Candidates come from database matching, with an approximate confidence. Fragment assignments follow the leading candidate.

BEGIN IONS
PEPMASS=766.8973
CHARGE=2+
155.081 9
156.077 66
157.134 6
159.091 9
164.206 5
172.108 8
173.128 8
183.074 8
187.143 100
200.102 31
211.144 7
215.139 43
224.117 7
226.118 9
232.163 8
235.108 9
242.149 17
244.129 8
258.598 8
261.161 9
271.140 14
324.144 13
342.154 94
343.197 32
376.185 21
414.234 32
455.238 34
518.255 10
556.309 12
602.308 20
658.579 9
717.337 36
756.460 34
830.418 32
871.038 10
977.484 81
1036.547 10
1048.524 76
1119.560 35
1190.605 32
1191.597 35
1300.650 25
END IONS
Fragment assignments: 156.077 is y1, 342.154 is y2, 455.238 is y3, 602.308 is y4, 717.337 is y5, 830.418 is y6, 977.484 is y7, 1048.524 is y8, 1119.560 is y9, 1190.605 is y10, 215.139 is b2, 343.197 is b3, 414.234 is b4, 556.309 is b6, 324.144 is y2-H2O, 1300.650 is y11-H2O, 187.143 is a2, 172.108 is internal QA-CO, 200.102 is internal QA, 242.149 is internal LQ, 261.161 is internal FL, 271.140 is internal QAA, 376.185 is internal FLD, 159.091 is imm(W)
Peptide call: TLQAAAFLDFLWH - 99%
Elemental formula: C75H105N17O18; Precursor error: -1.5 ppm; Share of listed intensity explained: 81%; Bonds covered: 11 of 12; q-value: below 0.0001; Organism: Homo sapiens; Measured neutral mass: 1531.780 Da; Cleavage: one end was not made by the enzyme

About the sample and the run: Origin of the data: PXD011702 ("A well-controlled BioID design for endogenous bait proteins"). Sample organism: Homo sapiens. The sample: strain: HCT116; material: cells; treatment: doxorubicin and biotin; dose: doxorubicin 1 µM; biotin 50 µM; time: 24 h; medium: McCoy's 5A with dialyzed FBS; extract: streptavidin enrichment of biotinylated proteins. Digestion protease: trypsin. Note that the instrument was Q Exactive. Fragment m/z values are singly charged equivalents where a charge could be assigned, and as recorded otherwise.